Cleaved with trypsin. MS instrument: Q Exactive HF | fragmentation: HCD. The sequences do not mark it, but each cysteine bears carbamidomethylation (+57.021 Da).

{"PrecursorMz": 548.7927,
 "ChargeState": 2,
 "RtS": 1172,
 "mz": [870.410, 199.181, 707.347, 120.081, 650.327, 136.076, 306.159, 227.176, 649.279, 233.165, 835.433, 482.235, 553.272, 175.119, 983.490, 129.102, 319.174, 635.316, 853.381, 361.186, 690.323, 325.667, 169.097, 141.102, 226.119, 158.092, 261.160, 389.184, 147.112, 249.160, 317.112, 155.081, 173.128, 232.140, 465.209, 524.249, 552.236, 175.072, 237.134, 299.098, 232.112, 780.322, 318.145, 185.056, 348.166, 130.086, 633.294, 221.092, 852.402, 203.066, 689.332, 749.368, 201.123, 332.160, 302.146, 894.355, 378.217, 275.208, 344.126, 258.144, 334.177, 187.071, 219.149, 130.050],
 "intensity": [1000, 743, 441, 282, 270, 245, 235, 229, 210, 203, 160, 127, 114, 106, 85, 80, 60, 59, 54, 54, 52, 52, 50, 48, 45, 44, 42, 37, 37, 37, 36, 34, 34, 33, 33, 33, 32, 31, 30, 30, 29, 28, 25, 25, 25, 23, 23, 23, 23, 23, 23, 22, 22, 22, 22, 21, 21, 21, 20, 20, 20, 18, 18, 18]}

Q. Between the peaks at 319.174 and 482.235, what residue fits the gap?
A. The gap amounts to 163.061; the matching residue is tyrosine (Y) at residue mass 163.063.

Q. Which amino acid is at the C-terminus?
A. Arginine, i.e. R.

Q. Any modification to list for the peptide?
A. The answer is no.

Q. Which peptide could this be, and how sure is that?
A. IIYGPAYSGR - very strong

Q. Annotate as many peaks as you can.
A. Imm-Y at 136.076, internal-PA-28 at 141.102, internal-GP at 155.081, y1-17 at 158.092, internal-PA at 169.097, y1 at 175.119, a2 at 199.181, internal-YG at 221.092, internal-GPA at 226.119, b2 at 227.176, y2 at 232.140, y3-17 at 302.146, internal-YGP at 318.145, y3 at 319.174, y6^2 at 325.667, internal-PAY at 332.160, internal-IYG at 334.177, internal-YGPA at 389.184, y4-17 at 465.209, y4 at 482.235, y5 at 553.272, y6-17 at 633.294, y6 at 650.327, y7-18 at 689.332, y7-17 at 690.323, y7 at 707.347, y8-18 at 852.402, y8-17 at 853.381, y8 at 870.410, y9 at 983.490

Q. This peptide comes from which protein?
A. Pregnancy-specific beta-1-glycoprotein 11 (PSG11, Q9UQ72), residues 89 to 98 (shared; other genes: 7).

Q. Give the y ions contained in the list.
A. y1, y2, y3, y4, y5, y6, y7, y8 and y9.